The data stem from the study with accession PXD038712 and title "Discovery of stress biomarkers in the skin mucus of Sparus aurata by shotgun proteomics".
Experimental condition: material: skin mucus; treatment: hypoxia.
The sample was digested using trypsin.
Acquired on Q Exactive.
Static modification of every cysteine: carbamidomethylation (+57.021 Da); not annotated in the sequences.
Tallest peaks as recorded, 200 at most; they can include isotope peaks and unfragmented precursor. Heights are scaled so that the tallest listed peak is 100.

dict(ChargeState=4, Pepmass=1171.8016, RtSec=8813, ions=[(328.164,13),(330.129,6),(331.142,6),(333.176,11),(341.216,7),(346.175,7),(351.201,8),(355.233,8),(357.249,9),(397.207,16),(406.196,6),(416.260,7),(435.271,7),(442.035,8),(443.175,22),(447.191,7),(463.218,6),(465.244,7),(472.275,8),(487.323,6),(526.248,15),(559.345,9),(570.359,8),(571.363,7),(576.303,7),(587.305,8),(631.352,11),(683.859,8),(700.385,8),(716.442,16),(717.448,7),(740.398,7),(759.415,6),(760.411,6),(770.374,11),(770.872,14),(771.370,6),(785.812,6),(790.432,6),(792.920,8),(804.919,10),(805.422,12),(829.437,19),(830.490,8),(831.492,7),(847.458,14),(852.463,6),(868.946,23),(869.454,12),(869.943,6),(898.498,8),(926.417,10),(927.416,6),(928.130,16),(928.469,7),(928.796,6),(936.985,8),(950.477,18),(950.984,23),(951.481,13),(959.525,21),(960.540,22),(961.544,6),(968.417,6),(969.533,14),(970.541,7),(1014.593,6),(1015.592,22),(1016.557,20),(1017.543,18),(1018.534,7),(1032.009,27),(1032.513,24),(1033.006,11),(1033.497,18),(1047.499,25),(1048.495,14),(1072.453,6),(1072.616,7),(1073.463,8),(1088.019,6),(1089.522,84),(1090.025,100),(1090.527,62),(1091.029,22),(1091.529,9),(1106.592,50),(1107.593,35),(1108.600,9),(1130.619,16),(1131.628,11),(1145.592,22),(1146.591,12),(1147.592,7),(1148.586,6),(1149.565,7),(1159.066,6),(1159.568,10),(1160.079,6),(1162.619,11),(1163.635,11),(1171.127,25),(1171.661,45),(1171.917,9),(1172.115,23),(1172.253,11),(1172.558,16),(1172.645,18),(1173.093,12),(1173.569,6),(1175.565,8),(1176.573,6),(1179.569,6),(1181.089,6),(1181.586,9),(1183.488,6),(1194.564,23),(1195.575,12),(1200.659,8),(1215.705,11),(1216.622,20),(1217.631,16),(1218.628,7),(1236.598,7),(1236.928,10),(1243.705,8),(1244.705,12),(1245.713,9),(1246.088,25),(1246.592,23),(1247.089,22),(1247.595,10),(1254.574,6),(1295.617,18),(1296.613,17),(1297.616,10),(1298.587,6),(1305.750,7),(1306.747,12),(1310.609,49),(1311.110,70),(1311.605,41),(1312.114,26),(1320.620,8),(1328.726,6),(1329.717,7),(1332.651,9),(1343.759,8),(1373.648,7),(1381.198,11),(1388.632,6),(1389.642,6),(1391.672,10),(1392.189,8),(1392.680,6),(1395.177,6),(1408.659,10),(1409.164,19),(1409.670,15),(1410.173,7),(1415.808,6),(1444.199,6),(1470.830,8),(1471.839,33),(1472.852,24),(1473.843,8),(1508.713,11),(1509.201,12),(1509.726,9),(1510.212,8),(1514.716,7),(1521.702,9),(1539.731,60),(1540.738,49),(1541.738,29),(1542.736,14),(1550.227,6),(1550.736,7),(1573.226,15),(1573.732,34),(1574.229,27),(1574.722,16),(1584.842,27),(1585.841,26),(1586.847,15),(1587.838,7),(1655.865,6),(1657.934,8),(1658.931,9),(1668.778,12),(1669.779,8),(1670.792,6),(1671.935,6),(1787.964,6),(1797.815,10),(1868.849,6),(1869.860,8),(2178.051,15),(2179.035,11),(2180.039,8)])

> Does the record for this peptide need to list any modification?
None to report.

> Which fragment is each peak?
[(357.249, "y3"), (472.275, "y4"), (587.305, "y5"), (700.385, "y6"), (829.437, "y7"), (1047.499, "y9"), (1194.564, "y10"), (1295.617, "y11"), (1539.731, "y13"), (770.374, "y13++"), (1668.778, "y14"), (1797.815, "y15"), (1868.849, "y16"), (898.498, "b8"), (969.533, "b9"), (1106.592, "b10"), (683.859, "b12++"), (740.398, "b13++"), (804.919, "b14++"), (868.946, "b15++"), (950.477, "b16++"), (1032.009, "b17++"), (2178.051, "b18"), (1089.522, "b18++"), (1246.088, "b21++"), (1310.609, "b22++"), (1408.659, "b24++"), (1444.199, "b25++"), (1508.713, "b26++"), (1573.226, "b27++"), (926.417, "y16-NH3++"), (1179.569, "b20-H2O++"), (328.164, "PFT-H2O internal"), (330.129, "EEA internal"), (346.175, "PFT internal"), (397.207, "EPVA internal"), (406.196, "YLE internal"), (443.175, "PTDE internal"), (526.248, "PVAEE internal"), (770.872, "y13++ iso1"), (771.370, "y13++ iso2"), (805.422, "b14++ iso1"), (869.454, "b15++ iso1"), (950.984, "b16++ iso1"), (951.481, "b16++ iso2"), (970.541, "b9 iso1"), (1032.513, "b17++ iso1"), (1033.006, "b17++ iso2"), (1048.495, "y9 iso1"), (1090.025, "b18++ iso1"), (1090.527, "b18++ iso2"), (1091.029, "b18++ iso3"), (1107.593, "b10 iso1"), (1108.600, "b10 iso2"), (1195.575, "y10 iso1"), (1246.592, "b21++ iso1"), (1247.089, "b21++ iso2"), (1247.595, "b21++ iso3"), (1296.613, "y11 iso1"), (1297.616, "y11 iso2"), (1311.110, "b22++ iso1"), (1311.605, "b22++ iso2"), (1312.114, "b22++ iso3"), (1409.164, "b24++ iso1"), (1409.670, "b24++ iso2"), (1410.173, "b24++ iso3"), (1540.738, "y13 iso1"), (1541.738, "y13 iso2"), (1542.736, "y13 iso3"), (1573.732, "b27++ iso1"), (1574.229, "b27++ iso2"), (1574.722, "b27++ iso3"), (1669.779, "y14 iso1"), (1670.792, "y14 iso2"), (1869.860, "y16 iso1")]

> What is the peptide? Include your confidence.
RISVEEALAHPYLEQYYDPTDEPVAEEPFTFSMELDDLPK 98%

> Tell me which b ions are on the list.
b8, b9, b10, b12, b13, b14, b15, b16, b17, b18, b21, b22, b24, b25, b26 and b27.

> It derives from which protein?
Mitogen-activated protein kinase (MAPK3, A0A671UCI2), residues 331 to 370.

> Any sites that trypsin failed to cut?
missed=1; after R1.